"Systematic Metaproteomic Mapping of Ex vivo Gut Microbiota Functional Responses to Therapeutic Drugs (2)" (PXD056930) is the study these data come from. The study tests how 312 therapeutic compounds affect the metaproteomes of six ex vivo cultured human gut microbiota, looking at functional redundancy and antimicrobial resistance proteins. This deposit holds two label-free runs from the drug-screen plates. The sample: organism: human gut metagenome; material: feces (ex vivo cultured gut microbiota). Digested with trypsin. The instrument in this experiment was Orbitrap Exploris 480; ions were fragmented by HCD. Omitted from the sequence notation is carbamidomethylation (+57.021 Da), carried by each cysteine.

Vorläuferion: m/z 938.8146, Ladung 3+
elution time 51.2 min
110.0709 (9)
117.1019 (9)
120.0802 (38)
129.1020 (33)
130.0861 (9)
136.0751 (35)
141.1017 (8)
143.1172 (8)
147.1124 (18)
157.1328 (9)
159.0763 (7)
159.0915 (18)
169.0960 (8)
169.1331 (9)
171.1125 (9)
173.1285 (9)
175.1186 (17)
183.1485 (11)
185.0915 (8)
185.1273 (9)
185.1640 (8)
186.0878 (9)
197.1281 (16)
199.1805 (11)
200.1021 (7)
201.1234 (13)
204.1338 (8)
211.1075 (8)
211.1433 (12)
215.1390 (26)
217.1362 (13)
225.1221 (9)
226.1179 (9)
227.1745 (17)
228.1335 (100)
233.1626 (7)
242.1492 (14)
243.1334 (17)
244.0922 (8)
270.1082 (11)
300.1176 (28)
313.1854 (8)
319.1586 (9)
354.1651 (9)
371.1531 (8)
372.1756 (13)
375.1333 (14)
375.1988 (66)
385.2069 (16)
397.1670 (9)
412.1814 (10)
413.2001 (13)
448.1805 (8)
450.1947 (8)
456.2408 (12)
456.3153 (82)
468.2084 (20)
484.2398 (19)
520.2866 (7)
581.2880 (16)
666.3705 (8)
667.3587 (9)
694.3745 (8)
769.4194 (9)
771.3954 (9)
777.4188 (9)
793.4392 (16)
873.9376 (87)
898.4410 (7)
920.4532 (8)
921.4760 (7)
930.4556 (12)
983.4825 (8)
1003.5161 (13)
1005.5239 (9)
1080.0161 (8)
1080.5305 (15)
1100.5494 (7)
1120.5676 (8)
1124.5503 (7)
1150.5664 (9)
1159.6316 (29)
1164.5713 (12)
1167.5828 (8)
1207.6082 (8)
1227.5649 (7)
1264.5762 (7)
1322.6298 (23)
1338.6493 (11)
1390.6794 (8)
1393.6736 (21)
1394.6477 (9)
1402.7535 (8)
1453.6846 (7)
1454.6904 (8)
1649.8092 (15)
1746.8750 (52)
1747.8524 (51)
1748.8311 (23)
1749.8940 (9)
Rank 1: VQFLPAPSDIPPVEGFDLDEKPTFR
Confidence: 90%
PTMs: none
Calculated mass: 2813.4276 Da
Cleavage: one end was not made by the enzyme
Order not fixed by the main ion series: V1-Q2, L4-A6, P7-I10, P12-V13, E14-F16, L18-D19, E20-K21, P22-F24
What each peak is: y1+ +R = 175.1186; y4+ +PTF = 520.2866; y6+ +EK = 777.4188; y8+ +LD = 1005.5239; y9+ +D = 1120.5676; y12+ +EGF = 1453.6846; y14+ +PV = 1649.8092; y15+ +P = 1746.8750; y15++ = 873.9376; y19++ = 1080.0161; b2+ +VQ = 228.1335; b3+ +F = 375.1988; y16-H2O++ = 921.4760; b2-NH3+ = 211.1075; int. PSD = 300.1176; int. APSD = 371.1531; int. PSDI = 413.2001; int. EKPT = 456.2408; int. PAPSD = 468.2084; int. PAPSDI = 581.2880; imm. F = 120.0802; y12+ 13C = 1454.6904